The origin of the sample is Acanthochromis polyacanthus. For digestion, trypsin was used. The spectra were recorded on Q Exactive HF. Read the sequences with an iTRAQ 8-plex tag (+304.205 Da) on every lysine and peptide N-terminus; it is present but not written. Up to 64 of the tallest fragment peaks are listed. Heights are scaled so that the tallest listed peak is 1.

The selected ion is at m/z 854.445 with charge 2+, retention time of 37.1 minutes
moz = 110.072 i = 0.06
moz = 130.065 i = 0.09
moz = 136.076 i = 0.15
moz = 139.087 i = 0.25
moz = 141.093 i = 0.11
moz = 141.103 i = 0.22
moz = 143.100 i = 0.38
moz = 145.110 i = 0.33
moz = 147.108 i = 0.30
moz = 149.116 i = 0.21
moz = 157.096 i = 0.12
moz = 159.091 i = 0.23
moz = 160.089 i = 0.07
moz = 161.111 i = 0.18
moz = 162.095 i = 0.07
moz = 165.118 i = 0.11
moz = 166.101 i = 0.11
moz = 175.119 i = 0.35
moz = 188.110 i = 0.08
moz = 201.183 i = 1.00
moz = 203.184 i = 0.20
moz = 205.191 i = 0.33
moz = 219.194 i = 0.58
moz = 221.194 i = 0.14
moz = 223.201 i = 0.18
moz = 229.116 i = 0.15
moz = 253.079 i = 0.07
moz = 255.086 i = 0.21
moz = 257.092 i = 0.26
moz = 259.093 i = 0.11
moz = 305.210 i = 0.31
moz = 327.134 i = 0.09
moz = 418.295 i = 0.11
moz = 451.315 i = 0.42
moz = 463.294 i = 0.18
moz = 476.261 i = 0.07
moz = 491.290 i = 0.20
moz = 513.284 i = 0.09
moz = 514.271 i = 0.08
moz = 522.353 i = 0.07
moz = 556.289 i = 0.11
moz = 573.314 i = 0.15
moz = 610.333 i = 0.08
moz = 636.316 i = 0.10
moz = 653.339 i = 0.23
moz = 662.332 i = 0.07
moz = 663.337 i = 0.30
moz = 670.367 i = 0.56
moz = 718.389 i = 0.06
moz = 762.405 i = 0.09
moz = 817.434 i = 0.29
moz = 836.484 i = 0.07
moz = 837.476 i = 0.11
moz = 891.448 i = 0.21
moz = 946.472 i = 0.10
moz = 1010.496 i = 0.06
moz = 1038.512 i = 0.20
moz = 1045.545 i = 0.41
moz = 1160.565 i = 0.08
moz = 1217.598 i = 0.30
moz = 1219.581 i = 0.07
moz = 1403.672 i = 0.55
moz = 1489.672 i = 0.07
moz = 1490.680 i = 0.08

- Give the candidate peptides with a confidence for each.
  WGDVEFPPPFGR [confident]

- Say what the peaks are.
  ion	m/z
y1	175.119
y4	476.261
y5	573.314
y6	670.367
y7	817.434
y8	946.472
y9	1045.545
y10	1160.565
y11	1217.598
b1	491.290
b3	663.337
b4	762.405
b5	891.448
b6	1038.512
y5-17	556.289
y6-17	653.339
y9-18^2	514.271
a1	463.294
immonium W	159.091
intact tag	305.210

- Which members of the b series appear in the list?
  b1, b3, b4, b5 and b6.

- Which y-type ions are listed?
  y1, y4, y5, y6, y7, y8, y9, y10 and y11.

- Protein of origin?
  ATP-citrate synthase (A0A3Q1FHF0), residues 233 to 244; it is shared, with other genes numbering 3.

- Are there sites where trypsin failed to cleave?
  Zero.